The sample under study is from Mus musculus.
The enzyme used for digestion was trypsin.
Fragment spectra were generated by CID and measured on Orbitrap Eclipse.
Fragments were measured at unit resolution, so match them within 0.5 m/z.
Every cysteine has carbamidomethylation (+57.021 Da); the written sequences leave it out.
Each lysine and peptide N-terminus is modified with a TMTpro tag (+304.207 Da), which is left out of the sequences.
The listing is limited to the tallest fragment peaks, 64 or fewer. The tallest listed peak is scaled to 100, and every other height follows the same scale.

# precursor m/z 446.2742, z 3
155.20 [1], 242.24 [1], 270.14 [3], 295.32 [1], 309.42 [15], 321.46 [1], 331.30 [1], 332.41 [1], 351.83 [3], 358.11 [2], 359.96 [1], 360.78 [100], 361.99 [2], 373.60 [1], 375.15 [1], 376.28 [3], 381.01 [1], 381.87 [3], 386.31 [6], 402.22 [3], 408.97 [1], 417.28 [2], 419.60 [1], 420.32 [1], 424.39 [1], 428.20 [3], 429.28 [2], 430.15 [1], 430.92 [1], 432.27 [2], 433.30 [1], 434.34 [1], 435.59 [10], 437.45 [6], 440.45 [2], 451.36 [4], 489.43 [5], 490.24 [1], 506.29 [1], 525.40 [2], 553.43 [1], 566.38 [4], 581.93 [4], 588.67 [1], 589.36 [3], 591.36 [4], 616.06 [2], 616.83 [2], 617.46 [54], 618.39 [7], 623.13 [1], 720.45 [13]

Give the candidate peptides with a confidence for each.
ALQPGDK
Assignment confidence: 99%

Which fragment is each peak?
y4^2 at 360.78, b3 at 617.46, b3^2 at 309.42, y4 at 720.45, b3 13C at 618.39, b5^2 at 386.31, b2 at 489.43, y2 at 566.38, y1 at 451.36, b1 at 376.28, y4-18^2 at 351.83, a3 at 589.36, b2 13C at 490.24

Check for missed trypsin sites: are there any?
Zero missed sites.

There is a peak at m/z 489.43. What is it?
Identity of m/z 489.43: b2 - the first 2 residues (AL), charge 1+.